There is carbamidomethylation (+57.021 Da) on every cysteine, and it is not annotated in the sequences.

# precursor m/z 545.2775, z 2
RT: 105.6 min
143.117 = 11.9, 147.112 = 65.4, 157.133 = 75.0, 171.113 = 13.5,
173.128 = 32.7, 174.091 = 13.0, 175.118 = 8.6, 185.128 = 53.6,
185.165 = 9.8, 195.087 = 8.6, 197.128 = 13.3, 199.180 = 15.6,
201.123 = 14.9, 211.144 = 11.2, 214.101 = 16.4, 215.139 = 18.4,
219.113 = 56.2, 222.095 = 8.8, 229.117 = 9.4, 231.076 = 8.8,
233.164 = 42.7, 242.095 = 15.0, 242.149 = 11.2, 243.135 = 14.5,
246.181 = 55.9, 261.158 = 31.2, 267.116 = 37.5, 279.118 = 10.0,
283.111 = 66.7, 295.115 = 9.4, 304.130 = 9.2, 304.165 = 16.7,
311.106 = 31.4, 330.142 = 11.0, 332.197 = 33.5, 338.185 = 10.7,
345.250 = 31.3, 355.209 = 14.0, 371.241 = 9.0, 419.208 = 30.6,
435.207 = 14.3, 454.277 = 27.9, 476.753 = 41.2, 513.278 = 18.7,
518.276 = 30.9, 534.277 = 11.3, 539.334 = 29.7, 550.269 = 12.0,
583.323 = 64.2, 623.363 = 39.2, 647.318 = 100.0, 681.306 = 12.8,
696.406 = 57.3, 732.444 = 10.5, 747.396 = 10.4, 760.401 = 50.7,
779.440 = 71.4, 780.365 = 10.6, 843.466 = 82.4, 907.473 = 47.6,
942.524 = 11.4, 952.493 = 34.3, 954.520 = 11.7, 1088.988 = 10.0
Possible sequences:
1) M[Oxidation]YGVFMVVK (confidence 0.99)
Elemental formula: C51H80N10O12S2
Error: +0.5 ppm
Intensity explained: 26%
Cleavages seen: 6 of 8
Taxon: Bdellovibrio bacteriovorus
Observed mass: 1088.540 Da
Order not fixed by the main ion series: G3-V4, F5-M6
Assigned peaks: {"y1": 147.11, "y2": 246.18, "a2": 283.11, "b3-CH4SO": 304.13, "int GVF": 304.17, "b2": 311.11, "y3": 345.25, "int GVFM": 435.21, "parent-CH4SO 2+": 513.28, "b5-CH4SO": 550.27, "y5": 623.36, "b6-CH4SO": 681.31, "y7": 779.44, "y8": 942.52}

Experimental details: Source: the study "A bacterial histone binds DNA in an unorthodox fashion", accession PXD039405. Recorded for this sample: organism: Bdellovibrio bacteriovorus; material: cells; extract: whole cell extract; method: Q Exactive, HCD, 120 min gradient. Digestion protease: trypsin. Dissociation method: HCD.